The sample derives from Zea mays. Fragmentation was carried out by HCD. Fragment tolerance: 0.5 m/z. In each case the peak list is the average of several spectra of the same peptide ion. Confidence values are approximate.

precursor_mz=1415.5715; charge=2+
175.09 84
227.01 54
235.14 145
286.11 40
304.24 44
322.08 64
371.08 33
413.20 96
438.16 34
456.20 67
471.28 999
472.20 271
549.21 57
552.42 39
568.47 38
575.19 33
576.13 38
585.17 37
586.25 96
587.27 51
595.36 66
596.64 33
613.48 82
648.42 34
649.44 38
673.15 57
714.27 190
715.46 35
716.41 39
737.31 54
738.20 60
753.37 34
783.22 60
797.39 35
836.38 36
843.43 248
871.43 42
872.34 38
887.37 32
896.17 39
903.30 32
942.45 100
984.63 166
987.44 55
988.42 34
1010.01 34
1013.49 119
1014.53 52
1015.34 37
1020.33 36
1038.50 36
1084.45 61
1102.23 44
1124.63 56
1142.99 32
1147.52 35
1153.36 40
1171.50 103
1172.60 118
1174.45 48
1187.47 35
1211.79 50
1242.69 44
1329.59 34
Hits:
1) M(ox)SSSS(ph)DPEADAEPTSASAAVEGADPAQR (speculative, 35%)
2) M(ox)SSS(ph)SDPEADAEPTSASAAVEGADPAQR (speculative, 35%)
3) M(ox)SS(ph)SSDPEADAEPTSASAAVEGADPAQR (speculative, 25%)
4) M(ox)S(ph)SSSDPEADAEPTSASAAVEGADPAQR (speculative, 5%)
Same sequence; the site is what is uncertain.
Annotation (first sequence): {"175.09": "y1+", "235.14": "b2+", "286.11": "y2-NH3+", "322.08": "b3+", "471.28": "y4+", "472.20": "y4+ M+1", "576.13": "b5+", "586.25": "y5+", "673.15": "b6-H2O+", "714.27": "y7+", "715.46": "y7+ M+1", "843.43": "y8+", "942.45": "y9+", "1013.49": "y10+", "1014.53": "y10+ M+1", "1084.45": "y11+", "1171.50": "y12+", "1174.45": "b11+", "1242.69": "y13+", "1329.59": "y14+"}